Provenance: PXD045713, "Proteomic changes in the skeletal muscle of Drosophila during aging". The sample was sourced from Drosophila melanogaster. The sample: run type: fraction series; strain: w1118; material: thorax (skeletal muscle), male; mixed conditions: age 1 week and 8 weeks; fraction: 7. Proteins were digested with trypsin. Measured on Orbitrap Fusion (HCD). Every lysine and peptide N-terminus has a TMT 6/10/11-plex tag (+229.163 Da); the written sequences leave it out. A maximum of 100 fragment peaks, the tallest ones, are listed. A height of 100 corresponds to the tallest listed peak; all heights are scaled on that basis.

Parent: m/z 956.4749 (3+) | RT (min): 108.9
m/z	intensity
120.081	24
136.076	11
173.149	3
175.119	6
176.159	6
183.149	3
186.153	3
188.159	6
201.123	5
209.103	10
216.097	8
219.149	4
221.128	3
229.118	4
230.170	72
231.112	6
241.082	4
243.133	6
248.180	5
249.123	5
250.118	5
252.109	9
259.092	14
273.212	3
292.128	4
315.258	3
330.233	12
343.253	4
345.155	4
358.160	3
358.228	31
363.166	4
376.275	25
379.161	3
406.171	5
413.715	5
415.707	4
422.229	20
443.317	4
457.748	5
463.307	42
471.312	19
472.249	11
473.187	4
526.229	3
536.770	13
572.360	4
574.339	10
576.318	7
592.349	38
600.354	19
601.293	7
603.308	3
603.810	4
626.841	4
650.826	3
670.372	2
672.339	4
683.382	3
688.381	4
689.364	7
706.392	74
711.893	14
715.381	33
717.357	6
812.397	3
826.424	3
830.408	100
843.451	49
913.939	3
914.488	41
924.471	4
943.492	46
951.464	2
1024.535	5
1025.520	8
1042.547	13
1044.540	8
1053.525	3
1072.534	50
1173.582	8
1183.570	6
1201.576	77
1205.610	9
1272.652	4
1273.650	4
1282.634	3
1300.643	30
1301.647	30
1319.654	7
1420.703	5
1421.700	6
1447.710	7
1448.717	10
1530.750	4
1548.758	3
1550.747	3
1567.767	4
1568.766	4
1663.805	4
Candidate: QLEDDLEEVFTNYQAHNESK 99%
Mods: only the fixed ones
Intensity explained: 88%
Bond coverage: 19 of 19
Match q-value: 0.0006
From protein: Atlastin (atl, Q9VC57)
Organism: Drosophila melanogaster
Stretches of unproven order: none
Ion assignments: y1 at 376.275; y2 at 463.307; y3 at 592.349; y4 at 706.392; y5 at 843.451; y5^2 at 422.229; y6 at 914.488; y6^2 at 457.748; y7 at 1042.547; y8 at 1205.610; y8^2 at 603.308; y9 at 1319.654; y10 at 1420.703; y11 at 1567.767; b1 at 358.228; b2 at 471.312; b3 at 600.354; b4 at 715.381; b5 at 830.408; b6 at 943.492; b7 at 1072.534; b8 at 1201.576; b9 at 1300.643; b10 at 1447.710; b11 at 1548.758; y3-H2O at 574.339; y4-H2O at 688.381; y4-NH3 at 689.364; y5-NH3 at 826.424; y5-NH3^2 at 413.715; y7-H2O at 1024.535; y7-NH3 at 1025.520; y9-H2O at 1301.647; y11-NH3 at 1550.747; b5-H2O at 812.397; b8-H2O at 1183.570; b9-H2O at 1282.634; b11-H2O at 1530.750; a1 at 330.233; a2 at 443.317; a3 at 572.360; a7 at 1044.540; a8 at 1173.582; a9 at 1272.652; int(DL-CO) at 201.123; int(AH) at 209.103; int(TN) at 216.097; int(FT-CO) at 221.128; int(DL) at 229.118; int(FT-H2O) at 231.112; int(EE-H2O) at 241.082; int(LE) at 243.133; int(FT) at 249.123; int(HN) at 252.109; int(EE) at 259.092; int(YQ) at 292.128; int(FTN-H2O) at 345.155; int(LED) at 358.160; int(FTN) at 363.166; int(TNY) at 379.161; int(NYQ) at 406.171; int(LEDD) at 473.187; int(FTNY) at 526.229; immonium F at 120.081; immonium Y at 136.076; cleaved tag at 230.170; y8^2+i at 603.810; a9+i at 1273.650; y10+i at 1421.700; b10+i at 1448.717; y11+i at 1568.766